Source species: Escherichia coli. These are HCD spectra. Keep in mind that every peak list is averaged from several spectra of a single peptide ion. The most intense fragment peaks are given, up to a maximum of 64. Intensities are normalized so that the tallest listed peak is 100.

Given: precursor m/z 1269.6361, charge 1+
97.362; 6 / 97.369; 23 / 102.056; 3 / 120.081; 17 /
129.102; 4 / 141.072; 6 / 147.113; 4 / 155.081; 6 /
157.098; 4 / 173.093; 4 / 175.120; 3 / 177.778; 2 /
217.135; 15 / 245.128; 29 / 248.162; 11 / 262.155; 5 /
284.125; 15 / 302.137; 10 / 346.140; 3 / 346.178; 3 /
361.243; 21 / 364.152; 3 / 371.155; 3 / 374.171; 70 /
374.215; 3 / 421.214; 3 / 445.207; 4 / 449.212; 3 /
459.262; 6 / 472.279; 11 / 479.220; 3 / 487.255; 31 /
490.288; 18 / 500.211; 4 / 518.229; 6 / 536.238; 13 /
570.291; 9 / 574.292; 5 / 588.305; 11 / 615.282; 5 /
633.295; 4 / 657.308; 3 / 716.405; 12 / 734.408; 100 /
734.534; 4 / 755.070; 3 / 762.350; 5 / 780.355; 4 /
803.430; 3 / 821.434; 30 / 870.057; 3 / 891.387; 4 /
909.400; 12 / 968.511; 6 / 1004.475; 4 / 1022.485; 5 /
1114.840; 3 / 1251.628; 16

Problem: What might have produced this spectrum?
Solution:
1. ATEFSPFELTK (99%)

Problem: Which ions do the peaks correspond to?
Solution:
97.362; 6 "unassigned" / 97.369; 23 "unassigned" / 102.056; 3 "imm(E)" / 120.081; 17 "imm(F)" /
129.102; 4 "y1-18" / 141.072; 6 "unassigned" / 147.113; 4 "y1" / 155.081; 6 "unassigned" /
157.098; 4 "unassigned" / 173.093; 4 "b2" / 175.120; 3 "unassigned" / 177.778; 2 "unassigned" /
217.135; 15 "int PF-28" / 245.128; 29 "int PF" / 248.162; 11 "y2" / 262.155; 5 "unassigned" /
284.125; 15 "unassigned" / 302.137; 10 "b3" / 346.140; 3 "int EFS-18" / 346.178; 3 "unassigned" /
361.243; 21 "y3" / 364.152; 3 "int EFS" / 371.155; 3 "unassigned" / 374.171; 70 "int PFE" /
374.215; 3 "unassigned" / 421.214; 3 "a4" / 445.207; 4 "unassigned" / 449.212; 3 "b4" /
459.262; 6 "unassigned" / 472.279; 11 "y4-18" / 479.220; 3 "unassigned" / 487.255; 31 "int PFEL" /
490.288; 18 "y4" / 500.211; 4 "unassigned" / 518.229; 6 "b5-18" / 536.238; 13 "b5" /
570.291; 9 "unassigned" / 574.292; 5 "unassigned" / 588.305; 11 "int PFELT" / 615.282; 5 "b6-18" /
633.295; 4 "b6" / 657.308; 3 "unassigned" / 716.405; 12 "y6-18" / 734.408; 100 "y6" /
734.534; 4 "unassigned" / 755.070; 3 "unassigned" / 762.350; 5 "b7-18" / 780.355; 4 "b7" /
803.430; 3 "y7-18" / 821.434; 30 "y7" / 870.057; 3 "unassigned" / 891.387; 4 "b8-18" /
909.400; 12 "b8" / 968.511; 6 "y8" / 1004.475; 4 "b9-18" / 1022.485; 5 "b9" /
1114.840; 3 "unassigned" / 1251.628; 16 "p-18"

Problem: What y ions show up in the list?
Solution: y1, y2, y3, y4, y6, y7 and y8.

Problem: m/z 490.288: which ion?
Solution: What appears at m/z 490.288 is y4, namely the last 4 residues (ELTK), charge 1+.

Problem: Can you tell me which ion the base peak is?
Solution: The peak at m/z 734.408 is assigned to y6, which represents the last 6 residues (PFELTK), charge 1+.